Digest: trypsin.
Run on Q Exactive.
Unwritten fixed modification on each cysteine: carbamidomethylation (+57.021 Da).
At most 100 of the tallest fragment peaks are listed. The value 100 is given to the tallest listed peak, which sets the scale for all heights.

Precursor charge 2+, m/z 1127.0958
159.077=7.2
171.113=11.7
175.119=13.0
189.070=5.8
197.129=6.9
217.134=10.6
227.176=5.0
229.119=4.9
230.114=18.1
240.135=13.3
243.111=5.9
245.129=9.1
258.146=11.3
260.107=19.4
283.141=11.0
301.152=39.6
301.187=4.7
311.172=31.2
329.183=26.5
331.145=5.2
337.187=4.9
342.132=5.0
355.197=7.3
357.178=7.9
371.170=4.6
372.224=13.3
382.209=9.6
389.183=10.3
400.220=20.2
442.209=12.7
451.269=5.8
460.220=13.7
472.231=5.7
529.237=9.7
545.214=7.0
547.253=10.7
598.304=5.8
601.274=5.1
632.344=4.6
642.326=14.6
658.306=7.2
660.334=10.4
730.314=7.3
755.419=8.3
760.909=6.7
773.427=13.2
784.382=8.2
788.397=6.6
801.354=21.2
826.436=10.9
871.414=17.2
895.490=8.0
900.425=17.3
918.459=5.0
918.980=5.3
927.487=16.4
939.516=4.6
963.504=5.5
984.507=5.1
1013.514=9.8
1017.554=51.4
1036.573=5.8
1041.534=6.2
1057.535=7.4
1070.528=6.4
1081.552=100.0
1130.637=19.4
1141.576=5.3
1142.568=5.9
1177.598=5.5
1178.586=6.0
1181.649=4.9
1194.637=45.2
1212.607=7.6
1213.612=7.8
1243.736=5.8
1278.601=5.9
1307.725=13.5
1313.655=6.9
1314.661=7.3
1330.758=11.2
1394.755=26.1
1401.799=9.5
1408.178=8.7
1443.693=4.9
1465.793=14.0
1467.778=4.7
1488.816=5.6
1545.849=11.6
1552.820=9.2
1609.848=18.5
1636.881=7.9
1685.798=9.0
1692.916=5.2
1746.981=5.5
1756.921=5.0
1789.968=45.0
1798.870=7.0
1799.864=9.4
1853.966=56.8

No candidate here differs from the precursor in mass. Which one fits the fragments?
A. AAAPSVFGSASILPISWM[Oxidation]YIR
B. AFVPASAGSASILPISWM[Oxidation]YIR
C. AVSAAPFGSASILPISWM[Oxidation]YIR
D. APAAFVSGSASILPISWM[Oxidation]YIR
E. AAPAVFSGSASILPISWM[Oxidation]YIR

The peptide is AVSAAPFGSASILPISWM[Oxidation]YIR (C).

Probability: 99%
Fragment ions:
159.077	int(SA)
171.113	b2
175.119	y1
217.134	int(PF-CO)
227.176	int(IL)
230.114	int(SAA)
240.135	b3-H2O
245.129	int(PF)
258.146	b3
301.187	a4
311.172	b4-H2O
329.183	b4
372.224	a5
382.209	b5-H2O
389.183	int(PFGS)
400.220	b5
451.269	y3
460.220	int(PFGSA)
547.253	int(PFGSAS)
598.304	y4
784.382	y5
788.397	b9
871.414	y6
895.490	y16-CH4SO++
918.980	y16-NH3++
927.487	y16++
984.507	y7
1017.554	y8-CH4SO
1041.534	b12-H2O
1081.552	y8
1130.637	y9-CH4SO
1194.637	y9
1243.736	y10-CH4SO
1307.725	y10
1330.758	y11-CH4SO
1394.755	y11
1401.799	y12-CH4SO
1465.793	y12
1488.816	y13-CH4SO
1545.849	y14-CH4SO
1552.820	y13
1609.848	y14
1692.916	y15-CH4SO
1756.921	y15
1789.968	y16-CH4SO
1853.966	y16